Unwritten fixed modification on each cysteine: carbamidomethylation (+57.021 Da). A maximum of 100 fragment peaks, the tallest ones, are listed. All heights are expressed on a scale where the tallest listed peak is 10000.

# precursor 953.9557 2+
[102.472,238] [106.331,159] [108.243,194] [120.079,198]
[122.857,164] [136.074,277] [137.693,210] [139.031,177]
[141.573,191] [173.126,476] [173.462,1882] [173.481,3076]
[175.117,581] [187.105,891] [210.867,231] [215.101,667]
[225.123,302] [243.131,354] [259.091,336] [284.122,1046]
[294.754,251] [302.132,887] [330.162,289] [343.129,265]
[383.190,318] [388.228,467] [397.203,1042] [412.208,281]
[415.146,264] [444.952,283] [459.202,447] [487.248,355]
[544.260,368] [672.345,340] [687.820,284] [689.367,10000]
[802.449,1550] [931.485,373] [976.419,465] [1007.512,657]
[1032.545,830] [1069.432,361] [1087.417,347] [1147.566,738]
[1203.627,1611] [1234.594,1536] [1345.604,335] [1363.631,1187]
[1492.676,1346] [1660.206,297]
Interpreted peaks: y1 +R 175.117, y3 +NV 388.228, y6 +PGF 689.367, y7 +I 802.449, y8 +E 931.485, y9 +T 1032.545, y10 +D 1147.566, y11 +S 1234.594, y12 +E 1363.631, y13 +E 1492.676, b2 +DV 215.101, b3 +S 302.132, b5 +IE 544.260, y6-NH3 672.345, b3-H2O 284.122, b4-H2O 397.203, a2 187.105, internal IE-H2O 225.123, internal IE 243.131, internal EE 259.091, internal SIE 330.162, internal SIEE 459.202, Imm-F 120.079
Best hit: DVSIEESDTEIPGFNVR, 99%
Modifications: none; Elemental formula: C81H127N21O32; Calculated mass: 1905.8956 Da; Precursor mass error: +0.7 ppm; Explained intensity: 65%; Bond coverage: 12 of 16; Residues whose order the peaks leave open: D1-V2, P12-F14, N15-V16

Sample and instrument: organism=Labeo rohita. Experimental condition: material: intestine tissue; treatment: vehicle (PBS injection); time: 48 hours post infection. Enzyme: trypsin. Fragmentation: HCD; instrument: Orbitrap Fusion.